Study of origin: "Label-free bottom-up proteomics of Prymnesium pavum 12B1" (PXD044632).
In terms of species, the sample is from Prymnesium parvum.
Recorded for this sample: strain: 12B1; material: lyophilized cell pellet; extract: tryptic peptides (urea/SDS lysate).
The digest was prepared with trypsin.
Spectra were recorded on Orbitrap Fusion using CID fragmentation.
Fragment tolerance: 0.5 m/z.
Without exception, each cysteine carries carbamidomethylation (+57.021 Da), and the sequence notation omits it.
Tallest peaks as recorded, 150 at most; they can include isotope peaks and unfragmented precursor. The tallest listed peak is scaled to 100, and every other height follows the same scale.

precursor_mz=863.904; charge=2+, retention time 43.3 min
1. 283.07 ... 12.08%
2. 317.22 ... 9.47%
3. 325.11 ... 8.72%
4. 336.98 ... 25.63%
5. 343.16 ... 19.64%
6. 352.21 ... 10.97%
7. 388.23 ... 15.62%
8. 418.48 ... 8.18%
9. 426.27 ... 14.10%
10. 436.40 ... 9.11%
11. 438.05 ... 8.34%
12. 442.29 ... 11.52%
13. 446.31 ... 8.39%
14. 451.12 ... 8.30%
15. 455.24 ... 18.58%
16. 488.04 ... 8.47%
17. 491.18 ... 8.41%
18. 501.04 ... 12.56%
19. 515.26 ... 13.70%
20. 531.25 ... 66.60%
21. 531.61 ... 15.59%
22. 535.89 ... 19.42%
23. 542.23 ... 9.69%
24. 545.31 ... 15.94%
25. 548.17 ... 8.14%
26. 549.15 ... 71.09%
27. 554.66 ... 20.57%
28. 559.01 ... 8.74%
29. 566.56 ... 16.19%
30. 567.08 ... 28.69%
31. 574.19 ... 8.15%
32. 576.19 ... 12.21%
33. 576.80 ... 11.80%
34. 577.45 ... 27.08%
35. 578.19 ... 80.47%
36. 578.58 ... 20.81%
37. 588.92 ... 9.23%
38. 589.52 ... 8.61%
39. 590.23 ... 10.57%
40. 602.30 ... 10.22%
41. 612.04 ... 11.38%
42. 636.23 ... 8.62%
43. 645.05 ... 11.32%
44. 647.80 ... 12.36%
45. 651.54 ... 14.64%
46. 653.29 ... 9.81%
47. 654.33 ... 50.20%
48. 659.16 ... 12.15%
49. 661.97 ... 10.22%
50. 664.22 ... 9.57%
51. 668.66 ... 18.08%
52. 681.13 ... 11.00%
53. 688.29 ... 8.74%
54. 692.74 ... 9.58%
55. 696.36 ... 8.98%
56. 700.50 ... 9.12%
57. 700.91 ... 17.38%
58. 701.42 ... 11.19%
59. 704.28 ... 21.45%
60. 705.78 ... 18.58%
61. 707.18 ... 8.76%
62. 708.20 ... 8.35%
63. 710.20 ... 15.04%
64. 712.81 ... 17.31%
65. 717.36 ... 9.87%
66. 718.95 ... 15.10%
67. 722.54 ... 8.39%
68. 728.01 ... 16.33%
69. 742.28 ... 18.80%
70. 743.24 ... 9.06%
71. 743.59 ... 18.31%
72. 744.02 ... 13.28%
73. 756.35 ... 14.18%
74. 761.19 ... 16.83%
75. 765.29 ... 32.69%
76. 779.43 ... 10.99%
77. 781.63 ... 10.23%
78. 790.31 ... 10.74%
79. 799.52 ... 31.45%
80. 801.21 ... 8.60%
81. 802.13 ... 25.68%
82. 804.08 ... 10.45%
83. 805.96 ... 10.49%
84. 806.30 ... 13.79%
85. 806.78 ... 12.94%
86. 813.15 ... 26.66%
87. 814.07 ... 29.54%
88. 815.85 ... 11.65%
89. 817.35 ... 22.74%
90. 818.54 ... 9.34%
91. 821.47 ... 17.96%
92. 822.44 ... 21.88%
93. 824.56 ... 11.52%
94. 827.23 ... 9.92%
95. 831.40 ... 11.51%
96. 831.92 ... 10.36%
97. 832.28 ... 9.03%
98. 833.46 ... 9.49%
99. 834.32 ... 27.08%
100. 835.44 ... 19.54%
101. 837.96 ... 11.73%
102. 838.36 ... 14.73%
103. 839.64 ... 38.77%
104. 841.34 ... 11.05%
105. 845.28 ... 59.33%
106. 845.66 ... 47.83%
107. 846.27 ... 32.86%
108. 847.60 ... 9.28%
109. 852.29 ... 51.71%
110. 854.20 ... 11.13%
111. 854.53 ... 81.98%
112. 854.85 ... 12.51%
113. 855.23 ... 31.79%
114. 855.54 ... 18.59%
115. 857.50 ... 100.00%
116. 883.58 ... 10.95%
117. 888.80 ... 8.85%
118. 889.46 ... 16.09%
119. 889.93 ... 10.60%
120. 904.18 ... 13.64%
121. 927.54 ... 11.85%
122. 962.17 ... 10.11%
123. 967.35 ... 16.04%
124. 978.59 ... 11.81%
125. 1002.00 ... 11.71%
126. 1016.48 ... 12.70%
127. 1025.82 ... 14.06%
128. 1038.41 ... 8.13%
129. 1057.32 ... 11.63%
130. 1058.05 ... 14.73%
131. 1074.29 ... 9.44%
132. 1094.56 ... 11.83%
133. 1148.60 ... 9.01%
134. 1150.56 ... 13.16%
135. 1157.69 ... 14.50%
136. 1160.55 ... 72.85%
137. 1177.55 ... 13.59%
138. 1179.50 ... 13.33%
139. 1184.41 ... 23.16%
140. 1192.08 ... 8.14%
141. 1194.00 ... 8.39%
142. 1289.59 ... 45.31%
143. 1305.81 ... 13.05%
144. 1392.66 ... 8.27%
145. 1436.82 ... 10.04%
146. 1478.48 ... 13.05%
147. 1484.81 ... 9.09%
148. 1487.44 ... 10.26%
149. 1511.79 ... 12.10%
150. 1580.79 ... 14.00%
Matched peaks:
y3+ +PVK: 343.16
y6+ +STQ: 659.16
y8+ +PT: 857.50
y11+ +SSE: 1160.55
y12+ +E: 1289.59
b3+ +[Gln->pyro-Glu]-QPQ: 336.98
b4+ +T: 438.05
b5+ +E: 567.08
b6+ +S: 654.33
b9+ +SEP: 967.35
b15+: 1580.79
b5-H2O+: 549.15
b6-H2O+: 636.23
b8-H2O+: 852.29
precursor-H2O++: 854.53
Plausible peptides:
1) [Gln->pyro-Glu]-QPQTESSEPTSTQPVK (highly likely, 95%)
Modified residues: cyclisation to pyroglutamate on the N-terminus
Intensity explained: 23%
Bond coverage: 9 of 15
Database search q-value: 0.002
Protein: Protein krueppel (AB1Y20_022924, A0AB34JFL2)
Residues: 217-232
Precursor neutral mass: 1725.793 Da